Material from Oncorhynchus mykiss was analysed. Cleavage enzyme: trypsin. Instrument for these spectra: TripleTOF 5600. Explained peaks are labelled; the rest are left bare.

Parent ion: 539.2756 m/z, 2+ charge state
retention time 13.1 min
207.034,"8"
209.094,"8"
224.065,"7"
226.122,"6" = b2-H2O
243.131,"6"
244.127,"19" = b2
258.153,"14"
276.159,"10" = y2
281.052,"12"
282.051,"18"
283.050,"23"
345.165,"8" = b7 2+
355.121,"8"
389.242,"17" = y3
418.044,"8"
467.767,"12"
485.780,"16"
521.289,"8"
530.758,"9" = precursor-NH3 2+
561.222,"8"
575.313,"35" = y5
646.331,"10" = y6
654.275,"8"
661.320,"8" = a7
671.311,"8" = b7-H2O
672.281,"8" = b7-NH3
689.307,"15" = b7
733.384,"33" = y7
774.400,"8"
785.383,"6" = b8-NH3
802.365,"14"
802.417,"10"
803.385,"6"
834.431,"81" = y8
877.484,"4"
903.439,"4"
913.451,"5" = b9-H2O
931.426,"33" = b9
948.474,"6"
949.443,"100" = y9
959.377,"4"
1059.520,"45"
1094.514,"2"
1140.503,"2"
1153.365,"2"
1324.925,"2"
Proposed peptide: KDTSAGELEK 99%
Modifications: none
Formula: C44H76N12O19
Bonds covered: 8 of 9
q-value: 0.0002
Precursor neutral mass: 1076.537 Da
Order not fixed by the main ion series: G6-E7